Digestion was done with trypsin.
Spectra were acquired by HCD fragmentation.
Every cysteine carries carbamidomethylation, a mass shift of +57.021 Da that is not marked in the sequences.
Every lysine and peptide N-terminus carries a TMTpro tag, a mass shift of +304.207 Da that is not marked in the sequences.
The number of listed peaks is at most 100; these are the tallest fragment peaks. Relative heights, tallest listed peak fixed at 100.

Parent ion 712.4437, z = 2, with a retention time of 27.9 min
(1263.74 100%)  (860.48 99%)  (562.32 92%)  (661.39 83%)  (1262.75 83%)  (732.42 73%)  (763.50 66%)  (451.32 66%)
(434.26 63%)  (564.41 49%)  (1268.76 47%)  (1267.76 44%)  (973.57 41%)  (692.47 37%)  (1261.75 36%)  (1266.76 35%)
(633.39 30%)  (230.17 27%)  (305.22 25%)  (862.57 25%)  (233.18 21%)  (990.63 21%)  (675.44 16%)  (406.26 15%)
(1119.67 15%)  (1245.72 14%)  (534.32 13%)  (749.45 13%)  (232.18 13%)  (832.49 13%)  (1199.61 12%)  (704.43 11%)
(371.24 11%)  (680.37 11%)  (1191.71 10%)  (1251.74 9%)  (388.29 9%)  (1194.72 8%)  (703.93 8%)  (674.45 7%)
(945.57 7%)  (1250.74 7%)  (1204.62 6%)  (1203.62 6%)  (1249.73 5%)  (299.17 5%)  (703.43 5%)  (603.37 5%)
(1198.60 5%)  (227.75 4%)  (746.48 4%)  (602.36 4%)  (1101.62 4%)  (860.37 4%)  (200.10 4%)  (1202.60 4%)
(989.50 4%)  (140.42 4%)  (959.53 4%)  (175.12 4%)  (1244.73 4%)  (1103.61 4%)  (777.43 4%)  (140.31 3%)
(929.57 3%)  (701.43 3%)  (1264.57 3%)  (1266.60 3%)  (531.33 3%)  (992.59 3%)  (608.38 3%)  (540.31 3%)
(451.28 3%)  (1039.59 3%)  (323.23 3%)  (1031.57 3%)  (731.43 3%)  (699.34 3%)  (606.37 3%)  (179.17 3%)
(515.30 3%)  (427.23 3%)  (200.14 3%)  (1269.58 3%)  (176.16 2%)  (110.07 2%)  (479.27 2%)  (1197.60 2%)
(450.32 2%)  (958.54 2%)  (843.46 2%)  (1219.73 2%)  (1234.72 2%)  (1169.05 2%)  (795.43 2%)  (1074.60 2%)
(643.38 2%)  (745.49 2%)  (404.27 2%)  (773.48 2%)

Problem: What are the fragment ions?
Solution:
451.32,y1 +K
564.41,y2 +L
692.47,y3 +Q
763.50,y4 +A
862.57,y5 +V
990.63,y6 +Q
434.26,b1 +E
562.32,b2 +Q
661.39,b3 +V
732.42,b4 +A
860.48,b5 +Q
973.57,b6 +L
674.45,y3-18
675.44,y3-17
745.49,y4-18
746.48,y4-17
643.38,b3-18
843.46,b5-17
406.26,a1
534.32,a2
633.39,a3
704.43,a4
832.49,a5
945.57,a6
703.43,parent-18^2
703.93,parent-17^2
200.10,int AQ
299.17,int QVA
427.23,int QVAQ
305.22,tag ion

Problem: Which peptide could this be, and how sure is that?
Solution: EQVAQLK, 0.99